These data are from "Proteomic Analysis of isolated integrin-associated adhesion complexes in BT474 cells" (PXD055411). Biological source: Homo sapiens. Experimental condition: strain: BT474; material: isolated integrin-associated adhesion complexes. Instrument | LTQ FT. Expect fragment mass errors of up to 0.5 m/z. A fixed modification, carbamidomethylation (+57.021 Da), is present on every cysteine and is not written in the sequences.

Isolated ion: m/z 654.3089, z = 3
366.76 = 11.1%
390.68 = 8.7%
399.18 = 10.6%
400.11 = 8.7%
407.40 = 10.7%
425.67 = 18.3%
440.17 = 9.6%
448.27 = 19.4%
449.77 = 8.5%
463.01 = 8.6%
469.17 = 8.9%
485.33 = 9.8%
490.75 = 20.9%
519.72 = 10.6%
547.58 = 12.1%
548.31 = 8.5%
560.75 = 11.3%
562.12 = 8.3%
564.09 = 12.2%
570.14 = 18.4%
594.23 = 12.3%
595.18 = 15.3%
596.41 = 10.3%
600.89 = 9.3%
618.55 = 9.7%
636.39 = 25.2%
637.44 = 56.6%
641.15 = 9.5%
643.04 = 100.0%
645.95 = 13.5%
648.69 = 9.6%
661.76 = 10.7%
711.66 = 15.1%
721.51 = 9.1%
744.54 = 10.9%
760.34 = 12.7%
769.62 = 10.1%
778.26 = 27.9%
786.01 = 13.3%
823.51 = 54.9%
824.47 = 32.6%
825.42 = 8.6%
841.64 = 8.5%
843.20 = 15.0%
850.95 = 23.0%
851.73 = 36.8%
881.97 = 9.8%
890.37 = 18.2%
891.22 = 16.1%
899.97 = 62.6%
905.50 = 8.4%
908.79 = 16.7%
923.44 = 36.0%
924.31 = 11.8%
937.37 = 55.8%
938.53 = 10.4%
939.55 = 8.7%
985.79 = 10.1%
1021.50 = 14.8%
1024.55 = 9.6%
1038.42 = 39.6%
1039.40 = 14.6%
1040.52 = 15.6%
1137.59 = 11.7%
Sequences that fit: no reliable match
Neutral mass: 1959.905 Da